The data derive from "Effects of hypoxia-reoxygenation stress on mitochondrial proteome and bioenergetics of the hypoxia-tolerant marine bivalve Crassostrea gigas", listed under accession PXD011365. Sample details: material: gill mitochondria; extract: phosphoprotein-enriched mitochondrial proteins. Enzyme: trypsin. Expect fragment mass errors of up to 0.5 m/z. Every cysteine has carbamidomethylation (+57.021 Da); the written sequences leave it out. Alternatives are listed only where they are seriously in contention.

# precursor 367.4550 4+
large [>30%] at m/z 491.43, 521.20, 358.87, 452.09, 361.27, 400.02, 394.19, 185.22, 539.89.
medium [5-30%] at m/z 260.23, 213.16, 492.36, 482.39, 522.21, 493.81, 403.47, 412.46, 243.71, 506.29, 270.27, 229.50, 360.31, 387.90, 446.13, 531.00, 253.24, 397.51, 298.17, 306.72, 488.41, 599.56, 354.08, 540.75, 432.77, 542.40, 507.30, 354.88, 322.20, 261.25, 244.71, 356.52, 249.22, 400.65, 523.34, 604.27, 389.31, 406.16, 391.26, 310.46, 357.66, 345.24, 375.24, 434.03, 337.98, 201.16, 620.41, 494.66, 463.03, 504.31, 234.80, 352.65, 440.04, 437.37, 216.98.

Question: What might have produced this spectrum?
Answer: LRSEGLHAVDEIK [almost certain]

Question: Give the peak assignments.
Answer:
m/z 260.23: y2
m/z 270.27: b2
m/z 337.98: y6++
m/z 389.31: y3
m/z 400.02: y11+++
m/z 406.16: y7++
m/z 432.77: b8++
m/z 452.09: y12+++
m/z 463.03: y8++
m/z 482.39: b9++ or y9-H2O++
m/z 491.43: y9++
m/z 504.31: y4
m/z 539.89: b10++
m/z 599.56: y11++
m/z 604.27: b11++

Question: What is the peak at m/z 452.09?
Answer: The ion at m/z 452.09 is y12+++, corresponding to the last 12 residues (RSEGLHAVDEIK), charge 3+.

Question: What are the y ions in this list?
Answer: y2, y3, y4, y6, y7, y8, y9, y11 and y12.